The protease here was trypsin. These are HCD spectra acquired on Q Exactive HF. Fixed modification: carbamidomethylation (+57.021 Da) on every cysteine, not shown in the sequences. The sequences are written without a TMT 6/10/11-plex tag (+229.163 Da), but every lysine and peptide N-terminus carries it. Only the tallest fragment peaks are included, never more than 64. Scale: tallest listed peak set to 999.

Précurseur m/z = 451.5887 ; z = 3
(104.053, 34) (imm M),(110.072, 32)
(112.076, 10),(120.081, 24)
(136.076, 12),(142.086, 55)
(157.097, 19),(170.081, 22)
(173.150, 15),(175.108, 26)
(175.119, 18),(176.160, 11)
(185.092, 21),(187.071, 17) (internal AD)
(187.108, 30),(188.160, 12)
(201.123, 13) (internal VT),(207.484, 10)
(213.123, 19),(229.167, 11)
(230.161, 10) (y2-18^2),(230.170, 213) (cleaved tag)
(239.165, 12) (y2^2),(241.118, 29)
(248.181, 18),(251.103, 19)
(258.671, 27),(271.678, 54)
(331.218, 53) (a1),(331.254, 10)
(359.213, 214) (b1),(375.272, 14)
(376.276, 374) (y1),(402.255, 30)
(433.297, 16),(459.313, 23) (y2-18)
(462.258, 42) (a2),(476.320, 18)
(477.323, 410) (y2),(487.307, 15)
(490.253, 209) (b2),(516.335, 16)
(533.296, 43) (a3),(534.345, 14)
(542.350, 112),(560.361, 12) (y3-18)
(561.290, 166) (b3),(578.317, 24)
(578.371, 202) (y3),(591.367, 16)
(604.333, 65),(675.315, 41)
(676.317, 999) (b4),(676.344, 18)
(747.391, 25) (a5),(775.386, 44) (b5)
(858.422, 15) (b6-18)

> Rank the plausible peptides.
EMADVTTK
Estimated confidence: 0.99

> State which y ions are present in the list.
y1, y2 and y3.

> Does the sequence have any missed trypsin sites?
Missed cleavages: none.

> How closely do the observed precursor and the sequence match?
Taking 451.5880 as the calculated m/z, the error equals +1.5 ppm.